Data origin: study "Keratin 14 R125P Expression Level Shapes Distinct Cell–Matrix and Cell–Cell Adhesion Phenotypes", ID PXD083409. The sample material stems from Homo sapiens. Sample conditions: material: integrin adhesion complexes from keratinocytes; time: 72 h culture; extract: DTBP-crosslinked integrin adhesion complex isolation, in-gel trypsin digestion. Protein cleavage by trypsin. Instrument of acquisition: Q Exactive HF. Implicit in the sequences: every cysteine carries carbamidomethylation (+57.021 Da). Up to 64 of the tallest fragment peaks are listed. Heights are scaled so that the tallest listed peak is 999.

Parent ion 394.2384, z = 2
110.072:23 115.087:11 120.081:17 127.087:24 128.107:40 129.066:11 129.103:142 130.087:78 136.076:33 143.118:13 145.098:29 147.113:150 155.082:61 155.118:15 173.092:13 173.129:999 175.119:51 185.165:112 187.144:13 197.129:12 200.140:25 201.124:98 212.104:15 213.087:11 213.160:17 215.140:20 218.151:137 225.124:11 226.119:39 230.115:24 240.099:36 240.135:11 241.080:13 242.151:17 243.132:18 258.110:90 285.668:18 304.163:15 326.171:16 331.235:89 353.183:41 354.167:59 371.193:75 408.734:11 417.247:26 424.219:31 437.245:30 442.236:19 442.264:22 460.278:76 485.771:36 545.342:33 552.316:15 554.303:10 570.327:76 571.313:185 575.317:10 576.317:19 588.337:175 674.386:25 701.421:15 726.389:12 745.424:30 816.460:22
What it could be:
1. QELAKAK [0.70]
Measured neutral mass: 786.462 Da
Identified fragments:
y1 147.11
y1-18 129.10
y2 218.15
y2-17 201.12
b2 258.11
y1-17 130.09
b5 570.33
b3 371.19
b3-17 354.17
b3-18 353.18
b2-18 240.10
b4-18 424.22
y2-18 200.14
a2 230.12
int ELAK 442.26
b5^2 285.67
b5-18 552.32
b2-17 241.08